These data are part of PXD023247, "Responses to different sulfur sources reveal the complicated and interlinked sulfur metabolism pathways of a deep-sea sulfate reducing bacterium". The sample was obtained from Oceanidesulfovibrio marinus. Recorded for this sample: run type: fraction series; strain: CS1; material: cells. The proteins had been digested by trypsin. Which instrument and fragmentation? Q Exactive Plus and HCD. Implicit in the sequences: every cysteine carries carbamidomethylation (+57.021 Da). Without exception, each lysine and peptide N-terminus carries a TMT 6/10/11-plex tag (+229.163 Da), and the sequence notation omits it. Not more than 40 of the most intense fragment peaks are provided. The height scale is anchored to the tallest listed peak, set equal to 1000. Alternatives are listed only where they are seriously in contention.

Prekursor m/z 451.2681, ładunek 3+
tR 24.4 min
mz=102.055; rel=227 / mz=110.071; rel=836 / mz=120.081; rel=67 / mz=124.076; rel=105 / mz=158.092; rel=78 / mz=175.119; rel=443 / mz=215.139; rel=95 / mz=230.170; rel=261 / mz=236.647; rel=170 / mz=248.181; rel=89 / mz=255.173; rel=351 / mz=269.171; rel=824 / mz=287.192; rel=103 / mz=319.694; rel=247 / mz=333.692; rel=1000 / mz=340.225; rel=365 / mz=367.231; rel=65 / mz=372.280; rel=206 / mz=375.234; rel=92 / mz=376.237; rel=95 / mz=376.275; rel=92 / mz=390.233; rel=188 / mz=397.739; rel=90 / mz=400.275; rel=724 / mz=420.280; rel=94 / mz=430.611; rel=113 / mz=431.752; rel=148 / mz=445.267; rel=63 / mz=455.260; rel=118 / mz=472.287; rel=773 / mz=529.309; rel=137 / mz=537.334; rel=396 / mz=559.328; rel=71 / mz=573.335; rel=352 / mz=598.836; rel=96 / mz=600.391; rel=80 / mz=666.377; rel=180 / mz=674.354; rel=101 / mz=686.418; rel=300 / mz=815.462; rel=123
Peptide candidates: {"GIHELTPSIR": 0.99}
Modified residues: only the fixed ones; Monoisotopic mass: 1350.7822 Da; Error: +0.2 ppm; Intensity explained: 77%; Bond coverage: 8 of 9; Organism: Oceanidesulfovibrio marinus; Stretches of unproven order: S8-I9
Fragment matches: 175.119 [y1], 375.234 [y3], 472.287 [y4], 236.647 [y4++], 573.335 [y5], 686.418 [y6], 815.462 [y7], 287.192 [b1], 400.275 [b2], 537.334 [b3], 269.171 [b3++], 666.377 [b4], 333.692 [b4++], 390.233 [b5++], 158.092 [y1-NH3], 455.260 [y4-NH3], 431.752 [b6-H2O++], 372.280 [a2], 445.267 [precursor-H2O+++], 215.139 [int LT], 102.055 [Imm-E], 110.071 [Imm-H], 230.170 [intact tag]